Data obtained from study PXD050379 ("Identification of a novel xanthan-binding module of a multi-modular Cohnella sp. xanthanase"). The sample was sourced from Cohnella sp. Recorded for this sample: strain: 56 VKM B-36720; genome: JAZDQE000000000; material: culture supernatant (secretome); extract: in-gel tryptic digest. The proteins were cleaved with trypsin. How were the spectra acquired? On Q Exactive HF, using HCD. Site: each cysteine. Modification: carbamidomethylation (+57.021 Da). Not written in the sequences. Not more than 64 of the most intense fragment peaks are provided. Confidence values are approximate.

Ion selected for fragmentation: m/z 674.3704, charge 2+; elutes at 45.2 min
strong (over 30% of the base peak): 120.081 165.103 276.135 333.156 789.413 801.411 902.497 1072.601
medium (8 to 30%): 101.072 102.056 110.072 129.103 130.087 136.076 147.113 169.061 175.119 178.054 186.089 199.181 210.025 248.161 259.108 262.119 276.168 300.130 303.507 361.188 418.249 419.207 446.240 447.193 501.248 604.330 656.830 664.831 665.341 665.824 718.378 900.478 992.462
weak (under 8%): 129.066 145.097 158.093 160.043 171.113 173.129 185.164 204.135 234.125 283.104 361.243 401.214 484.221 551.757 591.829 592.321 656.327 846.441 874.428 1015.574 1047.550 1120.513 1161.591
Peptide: FQGIIANGGELTK, very strong
Precursor error: +5.1 ppm
Observed mass: 1346.726 Da
Order taken from the database: F1-Q2, G8-E10
Fragment matches:
y(1)	147.11
y(2)	248.16
y(3)	361.24
y(6)	604.33
y(7)	718.38
y(8)	789.41
y(9)	902.50
y(10)	1015.57
y(11)	1072.60
b(2)	276.14
b(3)	333.16
b(4)	446.24
y(1)-H2O	129.10
y(1)-NH3	130.09
y(12)-H2O++	591.83
y(12)-NH3++	592.32
b(2)-NH3	259.11
a(4)	418.25
int(QG-CO)	158.09
int(GI)	171.11
int(QG)	186.09
int(ANGG)	300.13
imm Q	101.07
imm E	102.06
imm F	120.08